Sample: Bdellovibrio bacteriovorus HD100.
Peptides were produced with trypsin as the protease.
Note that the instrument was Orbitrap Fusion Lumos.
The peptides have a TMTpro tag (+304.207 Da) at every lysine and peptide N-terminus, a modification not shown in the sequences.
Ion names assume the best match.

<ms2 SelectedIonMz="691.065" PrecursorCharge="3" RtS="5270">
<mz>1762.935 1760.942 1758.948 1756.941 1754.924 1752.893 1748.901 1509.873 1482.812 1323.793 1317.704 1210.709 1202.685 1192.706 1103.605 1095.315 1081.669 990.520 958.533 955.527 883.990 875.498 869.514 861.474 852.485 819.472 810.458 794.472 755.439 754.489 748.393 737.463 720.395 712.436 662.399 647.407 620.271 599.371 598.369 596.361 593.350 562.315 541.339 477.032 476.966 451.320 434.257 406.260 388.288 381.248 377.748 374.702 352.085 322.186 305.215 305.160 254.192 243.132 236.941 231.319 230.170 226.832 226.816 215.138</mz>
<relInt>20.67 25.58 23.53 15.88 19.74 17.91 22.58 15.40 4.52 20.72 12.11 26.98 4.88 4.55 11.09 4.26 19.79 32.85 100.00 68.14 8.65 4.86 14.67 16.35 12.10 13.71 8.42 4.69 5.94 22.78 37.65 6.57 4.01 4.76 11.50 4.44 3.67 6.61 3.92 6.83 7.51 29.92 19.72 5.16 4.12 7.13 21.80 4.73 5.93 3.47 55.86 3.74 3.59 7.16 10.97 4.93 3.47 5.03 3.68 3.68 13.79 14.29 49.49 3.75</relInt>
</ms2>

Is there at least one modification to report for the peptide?
No, none.

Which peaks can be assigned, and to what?
322.186 (y2 +FR); 754.489 (y3 +K); 377.748 (y3²⁺); 869.514 (y4 +D); 1081.669 (y6 +LV); 541.339 (y6²⁺); 1210.709 (y7 +E); 1323.793 (y8 +L); 662.399 (y8²⁺); 1509.873 (y9 +W); 755.439 (y9²⁺); 819.472 (y10²⁺ +Q); 434.257 (b1 +E); 562.315 (b2 +Q); 748.393 (b3 +W); 861.474 (b4 +L); 990.520 (b5 +E); 1103.605 (b6 +L); 1317.704 (b8 +VD); 875.498 (b9²⁺ +K); 305.160 (y2-NH3); 737.463 (y3-NH3); 852.485 (y4-NH3); 1192.706 (y7-H2O); 810.458 (y10-H2O²⁺); 406.260 (a1); 720.395 (a3); 215.138 (int(LE-CO)); 243.132 (int(LE)); 647.407 (int(VDK)); 794.472 (int(VDKF)); 305.215 (intact tag)

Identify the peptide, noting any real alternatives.
EQWLELVDKFR (near certain)